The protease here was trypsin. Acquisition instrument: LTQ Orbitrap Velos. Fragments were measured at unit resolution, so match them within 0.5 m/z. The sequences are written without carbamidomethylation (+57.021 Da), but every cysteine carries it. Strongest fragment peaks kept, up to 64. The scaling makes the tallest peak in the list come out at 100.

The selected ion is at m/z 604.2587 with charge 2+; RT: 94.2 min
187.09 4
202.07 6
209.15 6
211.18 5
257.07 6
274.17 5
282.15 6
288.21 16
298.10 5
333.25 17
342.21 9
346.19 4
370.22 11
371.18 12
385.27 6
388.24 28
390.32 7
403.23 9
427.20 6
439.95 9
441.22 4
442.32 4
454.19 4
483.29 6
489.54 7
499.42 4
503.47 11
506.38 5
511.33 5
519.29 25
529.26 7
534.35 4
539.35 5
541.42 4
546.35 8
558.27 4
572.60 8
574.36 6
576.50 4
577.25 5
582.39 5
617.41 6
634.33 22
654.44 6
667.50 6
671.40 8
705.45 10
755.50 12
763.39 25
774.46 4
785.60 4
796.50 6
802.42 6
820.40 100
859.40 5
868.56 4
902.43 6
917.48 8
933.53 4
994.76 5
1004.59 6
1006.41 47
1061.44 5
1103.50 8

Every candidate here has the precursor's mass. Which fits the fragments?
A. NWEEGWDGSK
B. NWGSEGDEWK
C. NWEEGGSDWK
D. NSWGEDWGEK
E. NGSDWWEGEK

NSWGEDWGEK, candidate D.

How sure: 0.99
Fragment ions:
820.40 → y7
1006.41 → y8
388.24 → b3
763.39 → y6
519.29 → y4
634.33 → y5
333.25 → y3
371.18 → b3-NH3
370.22 → b3-H2O
546.35 → a5
802.42 → y7-H2O
427.20 → b4-H2O
202.07 → b2
574.36 → b5
1061.44 → b9